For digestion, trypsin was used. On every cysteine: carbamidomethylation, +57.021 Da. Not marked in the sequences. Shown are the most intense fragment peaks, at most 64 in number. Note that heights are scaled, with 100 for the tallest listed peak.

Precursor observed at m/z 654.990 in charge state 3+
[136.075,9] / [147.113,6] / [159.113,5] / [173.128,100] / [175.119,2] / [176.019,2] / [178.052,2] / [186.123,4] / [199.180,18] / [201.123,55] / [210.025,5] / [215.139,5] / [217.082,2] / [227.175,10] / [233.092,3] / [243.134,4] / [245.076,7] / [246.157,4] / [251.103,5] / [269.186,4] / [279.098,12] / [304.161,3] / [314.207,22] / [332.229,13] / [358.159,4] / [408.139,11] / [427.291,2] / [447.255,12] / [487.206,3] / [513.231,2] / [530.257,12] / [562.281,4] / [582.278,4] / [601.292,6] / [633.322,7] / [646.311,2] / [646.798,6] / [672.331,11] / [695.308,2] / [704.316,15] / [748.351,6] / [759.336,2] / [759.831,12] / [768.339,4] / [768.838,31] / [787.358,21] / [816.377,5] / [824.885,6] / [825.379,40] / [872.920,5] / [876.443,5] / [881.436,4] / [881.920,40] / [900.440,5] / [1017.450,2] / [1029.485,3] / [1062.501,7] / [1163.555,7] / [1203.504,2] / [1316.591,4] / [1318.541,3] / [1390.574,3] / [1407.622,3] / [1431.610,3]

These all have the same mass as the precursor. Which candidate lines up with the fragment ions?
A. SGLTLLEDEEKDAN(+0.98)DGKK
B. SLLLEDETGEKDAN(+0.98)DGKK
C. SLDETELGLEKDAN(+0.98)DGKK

B, i.e. SLLLEDETGEKDAN(+0.98)DGKK. Matched b and y fragment ions: 8 for A, 20 for B and 10 for C.

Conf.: high, 99%
Explained peaks:
173.13	a2
201.12	b2
825.38	y15++
881.92	y16++
768.84	y14++
314.21	b3
199.18	int LL-CO
704.32	y13++
332.23	y3
759.83	y14-H2O++
447.26	y4
227.18	int LL
1062.50	y10
245.08	int ED
633.32	y6
1163.56	y11
147.11	y1
646.80	y12++
748.35	y7
872.92	y16-H2O++
816.38	b15++
876.44	y8
215.14	int LE-CO
186.12	int GK
582.28	y11++
243.13	int LE
358.16	int LED
562.28	y5
487.21	int LEDE
1407.62	y13
695.31	y13-H2O++
217.08	int ED-CO
427.29	b4